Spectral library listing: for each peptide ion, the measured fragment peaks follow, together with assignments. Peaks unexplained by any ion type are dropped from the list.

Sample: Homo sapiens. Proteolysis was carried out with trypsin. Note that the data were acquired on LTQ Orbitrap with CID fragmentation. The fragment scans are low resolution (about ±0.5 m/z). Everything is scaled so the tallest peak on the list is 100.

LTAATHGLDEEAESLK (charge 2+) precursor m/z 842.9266
547.46 19 "y5"
577.33 27 "b6-H2O"
595.31 18 "b6"
614.48 42 "y11²⁺"
700.34 38 "y13²⁺"
736.03 52 "y14²⁺"
765.35 18 "b8"
805.37 34 "y7"
806.42 13 "y7 13C"
833.80 37 "prec-H2O²⁺"
880.40 42 "b9"
1033.51 16 "y9"
1090.49 100 "y10"
1091.54 20 "y10 13C"
1338.73 15 "b13"
1538.73 14 "b15"
Est. probability: 0.99

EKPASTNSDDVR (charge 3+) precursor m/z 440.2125
274.15 92 "y2"
389.29 75 "y3"
504.32 82 "y4"
531.43 100 "y10²⁺"
591.43 70 "y5"
Est. probability: 0.99

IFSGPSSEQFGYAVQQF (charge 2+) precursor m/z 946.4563
405.28 20 "b4"
422.18 32 "y3"
592.26 48 "y5"
755.49 16 "y6"
812.49 48 "y7"
933.34 33 "b9"
1080.47 69 "b10"
1081.41 14 "b10 13C"
1137.70 17 "b11"
1300.46 100 "b12"
1301.40 79 "b12 13C"
1371.48 52 "b13"
1372.34 22 "b13 13C"
1598.53 63 "b15"
1599.40 26 "b15 13C"
Est. probability: 0.99